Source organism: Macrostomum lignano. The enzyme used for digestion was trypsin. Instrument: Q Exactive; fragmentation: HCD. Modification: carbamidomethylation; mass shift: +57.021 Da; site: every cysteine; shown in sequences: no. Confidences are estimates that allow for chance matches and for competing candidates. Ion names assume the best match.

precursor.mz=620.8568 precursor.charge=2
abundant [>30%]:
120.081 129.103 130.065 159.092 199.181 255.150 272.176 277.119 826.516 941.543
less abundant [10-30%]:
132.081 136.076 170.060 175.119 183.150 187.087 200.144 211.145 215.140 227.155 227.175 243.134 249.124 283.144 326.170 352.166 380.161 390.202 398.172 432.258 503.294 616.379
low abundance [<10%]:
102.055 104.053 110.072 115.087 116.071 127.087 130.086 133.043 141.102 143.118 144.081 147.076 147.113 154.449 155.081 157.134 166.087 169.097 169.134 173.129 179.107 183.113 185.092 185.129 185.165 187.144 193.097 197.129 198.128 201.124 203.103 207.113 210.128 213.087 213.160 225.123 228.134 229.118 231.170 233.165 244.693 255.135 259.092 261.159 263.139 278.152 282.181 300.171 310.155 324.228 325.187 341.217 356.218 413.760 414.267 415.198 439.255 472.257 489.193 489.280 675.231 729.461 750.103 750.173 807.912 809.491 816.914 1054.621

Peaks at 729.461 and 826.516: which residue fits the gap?
Taking the difference yields 97.055, in agreement with proline (P), residue mass 97.053.

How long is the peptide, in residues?
It contains 11 residues.

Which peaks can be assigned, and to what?
175.12 y1 | 432.26 y4 | 503.29 y5 | 616.38 y6 | 729.46 y7 | 826.52 y8 | 413.76 y8++ | 941.54 y9 | 1054.62 y10 | 300.17 b2 | 415.20 b3 | 809.49 y8-NH3 | 272.18 a2 | 324.23 internal PLL | 326.17 internal LDP | 439.26 internal LDPL | 159.09 imm. W

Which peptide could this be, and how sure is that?
WLDPLLAGSIR (secure, 99%)

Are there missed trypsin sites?
The peptide contains none.

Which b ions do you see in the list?
b2 and b3.

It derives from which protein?
Acyl-CoA dehydrogenase family member 10 (BOX15_Mlig024520g1, A0A267DJD1), residues 768 to 778 (shared; other genes: 4).

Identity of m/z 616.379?
mz=616.379; ion=y6; description=the last 6 residues (LAGSIR), charge 1+